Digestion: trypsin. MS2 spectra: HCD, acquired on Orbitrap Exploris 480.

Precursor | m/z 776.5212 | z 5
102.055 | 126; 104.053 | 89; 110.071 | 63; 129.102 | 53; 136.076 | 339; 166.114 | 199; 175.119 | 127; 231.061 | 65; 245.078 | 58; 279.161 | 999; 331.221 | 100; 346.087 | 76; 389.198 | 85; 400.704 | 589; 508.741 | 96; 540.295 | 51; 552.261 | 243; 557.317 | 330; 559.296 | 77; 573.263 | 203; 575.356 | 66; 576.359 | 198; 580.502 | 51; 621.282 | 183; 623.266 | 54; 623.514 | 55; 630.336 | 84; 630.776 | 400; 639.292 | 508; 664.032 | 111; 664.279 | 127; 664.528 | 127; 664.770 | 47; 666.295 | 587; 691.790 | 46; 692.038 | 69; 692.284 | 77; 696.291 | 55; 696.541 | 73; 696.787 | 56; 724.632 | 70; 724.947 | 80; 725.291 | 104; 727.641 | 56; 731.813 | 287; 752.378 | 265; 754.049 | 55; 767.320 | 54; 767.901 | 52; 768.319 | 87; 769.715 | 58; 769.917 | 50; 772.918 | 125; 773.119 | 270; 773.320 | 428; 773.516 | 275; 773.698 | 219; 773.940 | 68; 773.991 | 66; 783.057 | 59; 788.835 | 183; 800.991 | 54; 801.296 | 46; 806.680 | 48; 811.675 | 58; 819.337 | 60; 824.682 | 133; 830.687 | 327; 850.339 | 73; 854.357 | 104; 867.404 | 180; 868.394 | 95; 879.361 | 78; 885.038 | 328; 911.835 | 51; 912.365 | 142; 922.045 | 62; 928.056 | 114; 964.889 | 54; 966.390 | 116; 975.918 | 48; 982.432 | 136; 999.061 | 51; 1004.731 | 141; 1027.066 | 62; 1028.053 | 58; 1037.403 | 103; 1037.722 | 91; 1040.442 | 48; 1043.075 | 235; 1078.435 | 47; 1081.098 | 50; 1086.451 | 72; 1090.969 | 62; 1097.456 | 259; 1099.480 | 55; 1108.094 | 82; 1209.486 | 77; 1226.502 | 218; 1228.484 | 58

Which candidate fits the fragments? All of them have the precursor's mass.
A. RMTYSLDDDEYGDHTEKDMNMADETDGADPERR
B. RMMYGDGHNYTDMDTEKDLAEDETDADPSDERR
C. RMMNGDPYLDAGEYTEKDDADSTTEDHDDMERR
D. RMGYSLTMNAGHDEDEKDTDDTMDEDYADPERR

A
A count of matched b and y ions gives 38 for A, 3 for B, 4 for C and 6 for D.

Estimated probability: 0.99
Assigned peaks: 175.119 is y1 | 331.221 is y2 | 166.114 is y2^2 | 557.317 is y4 | 279.161 is y4^2 | 400.704 is y7^2 | 508.741 is y9^2 | 573.263 is y10^2 | 630.776 is y11^2 | 666.295 is y12^2 | 731.813 is y13^2 | 788.835 is y14^2 | 854.357 is y15^2 | 975.918 is y17^2 | 1040.442 is y18^2 | 1090.969 is y19^2 | 727.641 is y19^3 | 811.675 is y21^3 | 830.687 is y22^3 | 885.038 is y23^3 | 928.056 is y24^3 | 966.390 is y25^3 | 1004.731 is y26^3 | 1043.075 is y27^3 | 389.198 is b3 | 552.261 is b4 | 639.292 is b5 | 752.378 is b6 | 867.404 is b7 | 982.432 is b8 | 1097.456 is b9 | 1226.502 is b10 | 964.889 is b16^2 | 1086.451 is b18^2 | 724.632 is b18^3 | 768.319 is b19^3 | 1027.066 is b26^3 | 1108.094 is b29^3 | 540.295 is y4-NH3 | 621.282 is b5-H2O | 1209.486 is b10-NH3 | 772.918 is p-H2O^5 | 773.119 is p-NH3^5 | 231.061 is internal DD | 245.078 is internal DE | 346.087 is internal DDD | 102.055 is Imm-E | 104.053 is Imm-M | 110.071 is Imm-H | 136.076 is Imm-Y | 773.320 is p-NH3^5 M+1 | 773.516 is p-NH3^5 M+2